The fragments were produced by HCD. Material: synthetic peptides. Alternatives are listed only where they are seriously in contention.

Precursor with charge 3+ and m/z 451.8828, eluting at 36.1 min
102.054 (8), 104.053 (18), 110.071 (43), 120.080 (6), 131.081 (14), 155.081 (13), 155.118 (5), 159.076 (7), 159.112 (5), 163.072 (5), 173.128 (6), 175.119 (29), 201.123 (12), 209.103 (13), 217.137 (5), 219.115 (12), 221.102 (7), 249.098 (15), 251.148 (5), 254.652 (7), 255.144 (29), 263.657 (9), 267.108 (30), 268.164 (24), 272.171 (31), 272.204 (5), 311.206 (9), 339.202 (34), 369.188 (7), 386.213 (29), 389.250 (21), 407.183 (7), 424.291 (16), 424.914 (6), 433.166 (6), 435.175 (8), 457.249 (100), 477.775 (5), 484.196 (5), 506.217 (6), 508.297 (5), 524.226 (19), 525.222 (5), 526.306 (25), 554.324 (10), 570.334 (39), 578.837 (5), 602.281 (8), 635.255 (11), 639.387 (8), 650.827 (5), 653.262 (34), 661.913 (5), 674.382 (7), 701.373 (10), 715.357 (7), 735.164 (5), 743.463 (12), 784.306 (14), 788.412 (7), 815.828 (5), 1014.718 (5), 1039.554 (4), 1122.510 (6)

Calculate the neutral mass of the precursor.
Take the m/z, subtract 1.00728, multiply what remains by 3, and you get 1352.627 Da.

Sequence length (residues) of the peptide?
Number of residues: 11.

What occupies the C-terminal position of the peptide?
R = arginine.

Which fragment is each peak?
y4 457.249, imm(H) 110.071, y5 570.334, b5 653.262, y2 272.171, b2 267.108, y3 386.213, y1 175.119, y2-NH3 255.144, b4 524.226, imm(M) 104.053, b2-H2O 249.098, b6 784.306, b5-H2O 635.255, y6 701.373, b3-H2O 435.175, a1 102.054, y3-NH3 369.188, b4-H2O 506.217

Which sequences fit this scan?
EHWAEMLANPR - very high